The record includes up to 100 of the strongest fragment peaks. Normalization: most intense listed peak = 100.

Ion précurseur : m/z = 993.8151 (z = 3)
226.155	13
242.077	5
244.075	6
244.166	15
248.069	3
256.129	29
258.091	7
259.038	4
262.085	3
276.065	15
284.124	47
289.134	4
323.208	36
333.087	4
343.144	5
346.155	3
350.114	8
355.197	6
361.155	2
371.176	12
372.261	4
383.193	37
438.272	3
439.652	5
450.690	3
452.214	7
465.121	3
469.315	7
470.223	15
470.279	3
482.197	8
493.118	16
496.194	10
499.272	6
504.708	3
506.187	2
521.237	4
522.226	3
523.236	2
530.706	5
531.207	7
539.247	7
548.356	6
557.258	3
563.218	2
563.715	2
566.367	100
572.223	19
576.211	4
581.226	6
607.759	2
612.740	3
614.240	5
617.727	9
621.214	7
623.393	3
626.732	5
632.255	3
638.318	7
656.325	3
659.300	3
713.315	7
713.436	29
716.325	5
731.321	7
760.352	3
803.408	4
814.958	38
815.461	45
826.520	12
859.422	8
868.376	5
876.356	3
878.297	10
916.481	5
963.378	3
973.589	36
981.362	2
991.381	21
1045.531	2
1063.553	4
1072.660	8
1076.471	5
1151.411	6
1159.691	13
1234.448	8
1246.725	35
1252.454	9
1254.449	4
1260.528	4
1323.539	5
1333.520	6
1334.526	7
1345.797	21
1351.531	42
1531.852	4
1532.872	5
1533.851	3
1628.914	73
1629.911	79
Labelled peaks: 244.166 [y2 +PK]; 372.261 [y3 +K]; 469.315 [y4 +P]; 566.367 [y5 +P]; 713.436 [y6 +F]; 826.520 [y7 +I]; 973.589 [y8 +F]; 1072.660 [y9 +V]; 1159.691 [y10 +S]; 1246.725 [y11 +S]; 1345.797 [y12 +V]; 1531.852 [y13 +E(cam)]; 1628.914 [y14 +P]; 814.958 [y14^2]; 276.065 [b2 +DC(cam)]; 333.087 [b3 +G]; 493.118 [b4 +C(cam)]; 621.214 [b5 +K]; 878.297 [b7 +PC(cam)]; 439.652 [b7^2]; 991.381 [b8 +I]; 496.194 [b8^2]; 1151.411 [b9 +C(cam)]; 576.211 [b9^2]; 1252.454 [b10 +T]; 626.732 [b10^2]; 1351.531 [b11 +V]; 226.155 [y2-18]; 1234.448 [b10-18]; 617.727 [b10-18^2]; 1333.520 [b11-18]; 248.069 [a2]; 465.121 [a4]; 1323.539 [a11]; 244.075 [int. C(cam)T-18]; 256.129 [int. PE(cam)-28]; 258.091 [int. PC(cam)]; 262.085 [int. C(cam)T]; 284.124 [int. PE(cam)]; 289.134 [int. C(cam)K]; 323.208 [int. PPK]; 343.144 [int. C(cam)TV-18]; 346.155 [int. GC(cam)K]; 361.155 [int. C(cam)TV]; 371.176 [int. PC(cam)I]; 383.193 [int. VPE(cam)]; 470.223 [int. PE(cam)VS]; 470.279 [int. FPPK]; 499.272 [int. KPC(cam)I]; 506.187 [int. C(cam)GC(cam)K]; 531.207 [int. PC(cam)IC(cam)]; 557.258 [int. PE(cam)VSS]; 632.255 [int. PC(cam)IC(cam)T]; 656.325 [int. PE(cam)VSSV]; 731.321 [int. PC(cam)IC(cam)TV]; 815.461 [y14^2 isotope]; 1334.526 [b11-18 isotope]; 1629.911 [y14 isotope]
Plausible peptides: {"DC(cam)GC(cam)KPC(cam)IC(cam)TVPE(cam)VSSVFIFPPKPK": 0.90}
Calculated monoisotopic mass: 2978.4163 Da
Intensity explained: 83%
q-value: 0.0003
Precursor neutral mass: 2978.423 Da
Order taken from the database: D1-C2, P6-C7, P24-K25

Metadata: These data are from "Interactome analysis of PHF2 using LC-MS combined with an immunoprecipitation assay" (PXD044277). Taxon: Homo sapiens. Experimental condition: strain: HepG2; material: cells; genotype: overexpression of Flag/SBP-tagged PHF2; extract: anti-Flag affinity pull-down; treatment: bait: Flag/SBP-PHF2. Protein cleavage by trypsin. MS2 spectra: HCD, acquired on Q Exactive.